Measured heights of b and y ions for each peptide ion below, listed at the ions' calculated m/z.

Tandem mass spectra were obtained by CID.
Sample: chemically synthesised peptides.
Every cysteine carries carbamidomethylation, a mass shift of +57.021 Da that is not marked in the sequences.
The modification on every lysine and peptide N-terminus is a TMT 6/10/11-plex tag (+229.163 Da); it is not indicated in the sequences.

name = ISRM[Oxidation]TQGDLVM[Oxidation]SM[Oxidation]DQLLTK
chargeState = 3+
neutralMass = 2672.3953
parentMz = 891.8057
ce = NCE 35
MZ Abund annotation
376.276 20 y1
477.323 33 y2
567.792 40 b8^2+
590.407 40 y3
590.826 13 y8^2+
624.334 13 b9^2+
673.869 13 b10^2+
703.492 20 y4
713.878 13 y10^2+
747.386 13 b11^2+
770.420 7 y11^2+
790.902 13 b12^2+
827.933 100 y12^2+
831.550 27 y5
834.471 7 b5
856.444 20 y13^2+
864.420 33 b13^2+
921.933 40 b14^2+
946.577 13 y6
985.963 13 b15^2+
1042.505 20 b16^2+
1099.047 7 b17^2+
1134.578 13 b8
1149.571 7 b18^2+
1539.832 7 y11
END

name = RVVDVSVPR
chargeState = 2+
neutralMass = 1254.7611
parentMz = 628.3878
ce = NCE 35
MZ Abund annotation
272.172 5 y2
350.221 2 b4^2+
371.240 2 y3
386.271 5 b1
443.271 2 b6^2+
458.272 2 y4
485.340 1 b2
492.806 3 b7^2+
541.332 4 b8^2+
557.341 100 y5
584.408 5 b3
672.367 2 y6
699.435 85 b4
771.436 2 y7
798.503 2 b5
870.504 7 y8
885.536 2 b6
984.604 9 b7
1081.657 4 b8
END

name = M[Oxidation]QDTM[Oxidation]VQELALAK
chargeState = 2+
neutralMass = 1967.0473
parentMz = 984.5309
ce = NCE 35
MZ Abund annotation
376.276 86 y1
377.206 29 b1
447.313 86 y2
560.397 57 y3
620.291 100 b3
631.434 57 y4
721.339 14 b4
744.518 43 y5
873.561 29 y6
967.443 43 b6
1001.619 29 y7
1100.688 29 y8
1224.544 14 b8
1337.628 14 b9
1348.771 100 y10
1408.665 14 b10
1521.749 29 b11
1592.786 43 b12
END

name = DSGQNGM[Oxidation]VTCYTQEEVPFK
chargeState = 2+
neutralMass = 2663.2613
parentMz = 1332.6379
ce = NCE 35
MZ Abund annotation
376.276 4 y1
432.229 1 b2
489.251 2 b3
523.344 3 y2
617.309 5 b4
620.397 100 y3
719.465 19 y4
731.352 8 b5
788.374 5 b6
848.508 11 y5
935.409 7 b7
977.551 10 y6
1034.477 9 b8
1088.516 4 y16^2+
1105.609 6 y7
1117.027 2 y17^2+
1135.525 6 b9
1160.543 1 y18^2+
1206.657 13 y8
1295.556 3 b10
1369.720 6 y9
1458.619 5 b11
1529.751 9 y10
1559.667 4 b12
1630.798 13 y11
1687.725 4 b13
1729.867 4 y12
1816.768 5 b14
1933.924 2 y14
1945.811 10 b15
END

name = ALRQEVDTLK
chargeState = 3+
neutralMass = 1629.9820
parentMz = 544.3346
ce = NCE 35
MZ Abund annotation
285.700 4 b3^2+
301.207 1 b1
349.729 2 b4^2+
376.276 13 y1
414.291 14 b2
463.785 4 b6^2+
489.360 7 y2
521.298 100 b7^2+
570.393 2 b3
571.822 4 b8^2+
590.407 40 y3
628.364 3 b9^2+
665.898 3 y9^2+
705.434 10 y4
804.503 5 y5
1041.589 1 b7
END

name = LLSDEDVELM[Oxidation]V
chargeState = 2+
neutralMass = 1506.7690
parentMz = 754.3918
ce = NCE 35
MZ Abund annotation
265.122 26 y2
343.254 9 b1
378.206 23 y3
456.338 9 b2
507.248 14 y4
606.317 6 y5
658.397 9 b4
721.344 9 y6
787.440 3 b5
902.467 9 b6
1001.535 71 b7
1052.445 6 y9
1130.578 77 b8
1243.662 100 b9
END

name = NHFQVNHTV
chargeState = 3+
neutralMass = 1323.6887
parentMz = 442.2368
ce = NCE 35
MZ Abund annotation
219.134 23 y2
241.140 15 b2^2+
314.674 47 b3^2+
344.213 8 b1
356.193 3 y3
378.703 43 b4^2+
422.719 38 y7^2+
428.237 18 b5^2+
470.236 5 y4
481.272 100 b2
485.259 15 b6^2+
553.788 95 b7^2+
569.304 20 y5
604.312 8 b8^2+
628.340 8 b3
697.363 15 y6
969.510 5 b6
END

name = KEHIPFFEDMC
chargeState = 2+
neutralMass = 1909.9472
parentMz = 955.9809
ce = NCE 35
MZ Abund annotation
532.337 2 b5^2+
587.428 6 b1
605.871 9 b6^2+
679.405 9 b7^2+
701.227 3 y5
716.471 10 b2
743.927 16 b8^2+
801.440 100 b9^2+
848.295 1 y6
853.530 50 b3
866.960 19 b10^2+
945.348 13 y7
966.614 38 b4
1058.432 5 y8
1195.491 3 y9
1210.735 4 b6
1357.803 1 b7
END